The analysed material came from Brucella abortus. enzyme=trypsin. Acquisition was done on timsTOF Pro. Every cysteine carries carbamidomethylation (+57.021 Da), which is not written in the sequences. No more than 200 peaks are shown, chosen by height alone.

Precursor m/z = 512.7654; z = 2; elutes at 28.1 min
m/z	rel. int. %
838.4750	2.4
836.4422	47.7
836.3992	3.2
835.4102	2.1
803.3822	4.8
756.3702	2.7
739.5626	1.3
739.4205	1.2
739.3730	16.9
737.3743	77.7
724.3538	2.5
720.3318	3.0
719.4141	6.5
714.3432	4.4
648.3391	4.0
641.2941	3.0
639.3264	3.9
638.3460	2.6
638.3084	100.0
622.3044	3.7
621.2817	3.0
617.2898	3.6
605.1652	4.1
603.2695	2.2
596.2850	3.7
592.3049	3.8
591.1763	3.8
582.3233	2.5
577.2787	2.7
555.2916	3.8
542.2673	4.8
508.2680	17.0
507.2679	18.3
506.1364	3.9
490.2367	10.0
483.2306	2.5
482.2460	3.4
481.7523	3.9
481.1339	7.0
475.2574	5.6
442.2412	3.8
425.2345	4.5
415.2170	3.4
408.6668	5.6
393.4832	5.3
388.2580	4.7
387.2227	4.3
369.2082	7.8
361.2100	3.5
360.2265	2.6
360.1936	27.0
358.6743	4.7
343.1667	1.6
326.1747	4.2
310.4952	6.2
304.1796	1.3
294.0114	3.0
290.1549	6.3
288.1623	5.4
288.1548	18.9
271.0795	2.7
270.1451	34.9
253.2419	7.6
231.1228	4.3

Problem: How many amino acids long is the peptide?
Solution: 10 residues long.

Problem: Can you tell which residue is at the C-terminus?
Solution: R (arginine).

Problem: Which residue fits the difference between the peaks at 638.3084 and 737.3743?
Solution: The interval measures 99.0659 and matches valine (V), residue mass 99.0684.

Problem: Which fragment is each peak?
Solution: y5 at 507.2679, y6 +M at 638.3084, y7 +V at 737.3743, y8 +V at 836.4422, b3 +STV at 288.1548, b4 +V at 387.2227, y5-NH3 at 490.2367, y6-NH3 at 621.2817, b3-H2O at 270.1451, b4-H2O at 369.2082

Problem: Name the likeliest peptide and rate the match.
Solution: STVVMFGGAR, probability 99%

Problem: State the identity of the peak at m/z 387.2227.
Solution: The peak at m/z 387.2227 is the ion b4, which here means the first 4 residues (STVV), charge 1+.

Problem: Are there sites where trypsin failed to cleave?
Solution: No missed sites.